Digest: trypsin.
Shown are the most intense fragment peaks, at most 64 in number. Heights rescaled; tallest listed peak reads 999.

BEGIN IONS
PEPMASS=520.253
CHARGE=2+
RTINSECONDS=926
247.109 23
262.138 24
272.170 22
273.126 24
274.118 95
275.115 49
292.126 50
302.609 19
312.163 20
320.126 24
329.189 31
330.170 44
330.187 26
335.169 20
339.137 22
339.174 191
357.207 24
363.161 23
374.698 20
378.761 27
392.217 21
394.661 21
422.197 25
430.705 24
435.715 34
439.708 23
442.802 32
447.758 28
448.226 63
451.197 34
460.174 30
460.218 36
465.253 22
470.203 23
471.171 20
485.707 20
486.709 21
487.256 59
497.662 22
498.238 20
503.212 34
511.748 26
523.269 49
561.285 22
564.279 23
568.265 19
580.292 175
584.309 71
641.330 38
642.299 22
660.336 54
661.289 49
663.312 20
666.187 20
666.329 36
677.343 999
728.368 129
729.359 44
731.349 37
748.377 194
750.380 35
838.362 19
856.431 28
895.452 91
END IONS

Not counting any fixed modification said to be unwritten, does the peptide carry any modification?
Yes; carbamidomethylation on H7.

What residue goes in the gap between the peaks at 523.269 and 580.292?
Between the peaks lies a gap of 57.023, matching glycine (G), for which the residue mass is 57.021.

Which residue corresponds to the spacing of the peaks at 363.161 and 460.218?
That is a gap of 97.057, so it matches proline (P) (residue mass 97.053).

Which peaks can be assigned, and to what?
677.343 y6, 748.377 y7, 339.174 y6^2, 580.292 y5, 274.118 b3-H2O, 895.452 y8, 448.226 y8^2, 292.126 b3, 523.269 y4, 731.349 y7-NH3, 460.218 b5, 329.189 y3, 511.748 precursor-NH3^2, 363.161 b4, 439.708 y8-NH3^2, 272.170 y2, 312.163 y3-NH3, 335.169 a4, 374.698 y7^2

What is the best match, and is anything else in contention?
GSFAPGH(cam)GPR (0.90)

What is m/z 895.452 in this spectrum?
m/z 895.452 represents y8, namely the last 8 residues (FAPGHGPR), charge 1+.